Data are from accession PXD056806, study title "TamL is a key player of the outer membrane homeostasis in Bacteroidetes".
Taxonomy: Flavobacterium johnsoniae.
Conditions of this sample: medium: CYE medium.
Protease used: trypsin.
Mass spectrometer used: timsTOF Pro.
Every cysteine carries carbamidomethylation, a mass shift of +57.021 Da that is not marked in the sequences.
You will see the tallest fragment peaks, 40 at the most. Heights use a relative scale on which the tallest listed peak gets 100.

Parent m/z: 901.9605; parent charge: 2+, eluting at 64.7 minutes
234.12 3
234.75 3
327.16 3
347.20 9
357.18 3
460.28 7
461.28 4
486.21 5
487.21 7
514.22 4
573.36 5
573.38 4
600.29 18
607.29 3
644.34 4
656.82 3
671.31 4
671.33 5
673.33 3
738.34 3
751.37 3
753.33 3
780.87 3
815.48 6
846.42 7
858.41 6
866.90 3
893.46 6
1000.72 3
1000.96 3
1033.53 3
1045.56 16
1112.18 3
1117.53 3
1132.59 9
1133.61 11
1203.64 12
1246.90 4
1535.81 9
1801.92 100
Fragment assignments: y3+ +TAR at 347.20; y4+ +L at 460.28; y5+ +I at 573.36; y7+ +NQ at 815.48; y9+ +TE at 1045.56; y10+ +S at 1132.59; y11+ +A at 1203.64; b4+ at 487.21; b5+ +L at 600.29; b6+ +A at 671.33; p-NH3++ at 893.46; y10+ isotope at 1133.61
Proposed peptides:
  LQ[Deamidated]DELASTENQILTAR - 90%
PTMs: deamidation on Q2 | Monoisotopic mass: 1801.9058 Da | Precursor error: +0.4 ppm | Share of listed intensity explained: 36% | Bond coverage: 8 of 15 | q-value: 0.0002